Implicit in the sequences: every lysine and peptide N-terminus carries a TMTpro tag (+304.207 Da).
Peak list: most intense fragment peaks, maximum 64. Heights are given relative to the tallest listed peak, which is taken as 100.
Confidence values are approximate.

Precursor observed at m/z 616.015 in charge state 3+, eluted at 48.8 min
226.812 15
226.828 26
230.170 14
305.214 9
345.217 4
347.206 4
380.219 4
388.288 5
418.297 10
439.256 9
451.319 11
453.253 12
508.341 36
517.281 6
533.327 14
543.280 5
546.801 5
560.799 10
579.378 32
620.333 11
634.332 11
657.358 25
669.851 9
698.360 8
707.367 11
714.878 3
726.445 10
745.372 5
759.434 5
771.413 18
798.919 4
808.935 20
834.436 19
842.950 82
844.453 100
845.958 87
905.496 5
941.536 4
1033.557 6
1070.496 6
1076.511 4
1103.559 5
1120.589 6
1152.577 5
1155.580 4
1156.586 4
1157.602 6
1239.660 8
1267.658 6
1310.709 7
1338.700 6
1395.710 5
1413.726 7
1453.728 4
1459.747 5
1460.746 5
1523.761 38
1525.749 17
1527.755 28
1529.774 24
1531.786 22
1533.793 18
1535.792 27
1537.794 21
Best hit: IDRSEQSFAGK
Confidence in the match: secure
Elemental formula: C68[13C]14H134N18[15N]4O25
Theoretical neutral mass: 1845.0242 Da
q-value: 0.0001
Organism: Bdellovibrio bacteriovorus
Measured neutral mass: 1845.023 Da
Order taken from the database: S4-E5
Fragment assignments:
226.812 15 n/a
226.828 26 n/a
230.170 14 n/a
305.214 9 whole tag
345.217 4 b3 2+
347.206 4 n/a
380.219 4 b4-NH3 2+
388.288 5 n/a
418.297 10 b1
439.256 9 n/a
451.319 11 y1
453.253 12 b5 2+
508.341 36 y2
517.281 6 b6 2+
533.327 14 b2
543.280 5 n/a
546.801 5 n/a
560.799 10 b7 2+
579.378 32 y3
620.333 11 n/a
634.332 11 b8 2+
657.358 25 y9 2+
669.851 9 b9 2+
698.360 8 b10 2+
707.367 11 n/a
714.878 3 y10 2+
726.445 10 y4
745.372 5 n/a
759.434 5 b4-NH3
771.413 18 n/a
798.919 4 n/a
808.935 20 n/a
834.436 19 n/a
842.950 82 n/a
844.453 100 n/a
845.958 87 n/a
905.496 5 b5
941.536 4 y6
1033.557 6 b6
1070.496 6 n/a
1076.511 4 n/a
1103.559 5 b7-NH3
1120.589 6 b7
1152.577 5 n/a
1155.580 4 n/a
1156.586 4 n/a
1157.602 6 y8
1239.660 8 a8
1267.658 6 b8
1310.709 7 n/a
1338.700 6 b9
1395.710 5 b10
1413.726 7 n/a
1453.728 4 n/a
1459.747 5 n/a
1460.746 5 n/a
1523.761 38 n/a
1525.749 17 n/a
1527.755 28 n/a
1529.774 24 n/a
1531.786 22 n/a
1533.793 18 n/a
1535.792 27 n/a
1537.794 21 n/a

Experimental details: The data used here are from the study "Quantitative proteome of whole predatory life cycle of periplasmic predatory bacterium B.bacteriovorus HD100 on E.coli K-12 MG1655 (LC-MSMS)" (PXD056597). The analysed material came from Bdellovibrio bacteriovorus HD100. Conditions of this sample: strain: HD100 and K-12 MG1655; material: cell pellet; genotype: wild type; medium: Ca/HEPES buffer. Cleaved with trypsin. Tandem mass spectra were obtained on Orbitrap Fusion Lumos.